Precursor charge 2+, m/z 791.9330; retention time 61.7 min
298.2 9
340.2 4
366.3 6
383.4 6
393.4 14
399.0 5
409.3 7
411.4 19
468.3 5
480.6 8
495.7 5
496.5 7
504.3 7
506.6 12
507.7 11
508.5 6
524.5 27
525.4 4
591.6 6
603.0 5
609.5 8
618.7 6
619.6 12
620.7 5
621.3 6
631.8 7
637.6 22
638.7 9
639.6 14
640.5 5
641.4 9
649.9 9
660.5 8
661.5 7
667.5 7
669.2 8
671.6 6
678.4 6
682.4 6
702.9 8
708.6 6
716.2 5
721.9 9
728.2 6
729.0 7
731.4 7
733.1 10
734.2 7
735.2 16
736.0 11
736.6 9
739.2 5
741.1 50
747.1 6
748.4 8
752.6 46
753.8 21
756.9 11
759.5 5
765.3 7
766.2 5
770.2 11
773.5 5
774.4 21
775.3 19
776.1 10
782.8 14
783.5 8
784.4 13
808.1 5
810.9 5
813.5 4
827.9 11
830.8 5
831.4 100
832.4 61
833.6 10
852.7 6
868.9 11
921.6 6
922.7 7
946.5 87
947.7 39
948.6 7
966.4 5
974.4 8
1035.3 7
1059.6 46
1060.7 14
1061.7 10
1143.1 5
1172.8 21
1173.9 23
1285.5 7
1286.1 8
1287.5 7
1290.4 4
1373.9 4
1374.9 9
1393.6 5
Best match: LPSLLLDPTEETVR (99%)
PTMs: none; Chemical formula: C70H119N17O24; Calculated monoisotopic mass: 1581.8614 Da; Mass error: -6.3 ppm; Intensity explained: 49%; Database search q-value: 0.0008; Source protein: Transcription factor E2F6 (E2F6, O75461); Protein positions: 10-23; Stretches of unproven order: L1-S3, P8-E10, E11-R14
Peak labels: 298.2 [b3], 383.4 [a4], 393.4 [b4-H2O], 411.4 [b4], 496.5 [a5], 504.3 [y4], 506.6 [b5-H2O], 524.5 [b5], 525.4 [b5 isotope], 609.5 [a6], 619.6 [b6-H2O], 620.7 [b6-H2O isotope], 637.6 [b6], 638.7 [b6 isotope], 752.6 [b7], 753.8 [b7 isotope], 813.5 [y7-H2O], 831.4 [y7], 832.4 [y7 isotope], 922.7 [a9], 946.5 [y8], 947.7 [y8 isotope], 1059.6 [y9], 1060.7 [y9 isotope], 1172.8 [y10]

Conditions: The biological source of the sample is Homo sapiens. Digest: trypsin. Fragmentation by CID; spectra measured on LTQ Orbitrap Velos. Low-resolution MS/MS; allow 0.5 m/z on fragment masses.